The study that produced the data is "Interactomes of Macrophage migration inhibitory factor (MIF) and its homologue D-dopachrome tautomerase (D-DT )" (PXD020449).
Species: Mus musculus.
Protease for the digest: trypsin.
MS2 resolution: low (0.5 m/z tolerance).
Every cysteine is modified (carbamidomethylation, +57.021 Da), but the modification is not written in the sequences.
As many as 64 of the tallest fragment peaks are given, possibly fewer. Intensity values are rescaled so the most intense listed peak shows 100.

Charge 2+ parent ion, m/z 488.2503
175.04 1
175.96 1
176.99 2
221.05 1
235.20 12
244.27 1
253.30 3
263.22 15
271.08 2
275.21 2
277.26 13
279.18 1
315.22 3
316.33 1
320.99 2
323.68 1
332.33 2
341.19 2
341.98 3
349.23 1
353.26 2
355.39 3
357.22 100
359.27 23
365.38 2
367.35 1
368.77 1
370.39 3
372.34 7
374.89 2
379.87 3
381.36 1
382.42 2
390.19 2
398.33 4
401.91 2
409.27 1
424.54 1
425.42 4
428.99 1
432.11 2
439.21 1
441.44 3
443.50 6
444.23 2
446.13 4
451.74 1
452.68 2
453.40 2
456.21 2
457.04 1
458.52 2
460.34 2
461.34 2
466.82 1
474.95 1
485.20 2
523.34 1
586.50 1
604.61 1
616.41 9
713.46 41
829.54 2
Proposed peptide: M[+15.9949]DERALPK (confidence 0.35); or another sequence or form (confidence 0.65)
Assigned peaks:
mz,ion
235.20,a(2)+
263.22,b(2)+
357.22,y(3)+
713.46,y(6)+
829.54,b(7)+